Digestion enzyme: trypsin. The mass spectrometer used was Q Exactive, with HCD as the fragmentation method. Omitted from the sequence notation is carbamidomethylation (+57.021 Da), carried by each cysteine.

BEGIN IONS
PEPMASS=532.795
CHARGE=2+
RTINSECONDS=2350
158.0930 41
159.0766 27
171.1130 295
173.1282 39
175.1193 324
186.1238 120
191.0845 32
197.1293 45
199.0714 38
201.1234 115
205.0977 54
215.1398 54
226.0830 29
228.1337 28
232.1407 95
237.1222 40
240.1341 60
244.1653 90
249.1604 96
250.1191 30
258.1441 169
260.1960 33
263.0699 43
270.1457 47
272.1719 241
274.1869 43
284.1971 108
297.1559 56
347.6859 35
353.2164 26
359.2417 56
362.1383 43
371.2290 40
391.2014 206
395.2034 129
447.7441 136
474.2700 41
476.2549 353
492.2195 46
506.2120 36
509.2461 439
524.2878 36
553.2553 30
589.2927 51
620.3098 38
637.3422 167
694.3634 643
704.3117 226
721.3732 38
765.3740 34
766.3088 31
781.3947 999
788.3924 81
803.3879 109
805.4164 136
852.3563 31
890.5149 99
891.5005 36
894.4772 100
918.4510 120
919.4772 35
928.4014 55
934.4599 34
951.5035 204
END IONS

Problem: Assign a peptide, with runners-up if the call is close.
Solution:
* LGLSGKNYGR (99%)

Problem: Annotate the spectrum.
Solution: y1 175.1193, y2 232.1407, y3 395.2034, y4 509.2461, y5 637.3422, y6 694.3634, y6^2+ 347.6859, y7 781.3947, y7^2+ 391.2014, y8 894.4772, y8^2+ 447.7441, y9 951.5035, y9^2+ 476.2549, b2 171.1130, b3 284.1971, b4 371.2290, y1-NH3 158.0930, y4-NH3 492.2195, y5-NH3 620.3098, b4-H2O 353.2164, precursor-NH3^2+ 524.2878, internal LS-CO 173.1282, internal GK 186.1238, internal LS 201.1234, internal GLS-H2O 240.1341, internal GLS 258.1441

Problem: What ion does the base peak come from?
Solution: Peak m/z 781.3947 -> y7: the last 7 residues (SGKNYGR), charge 1+.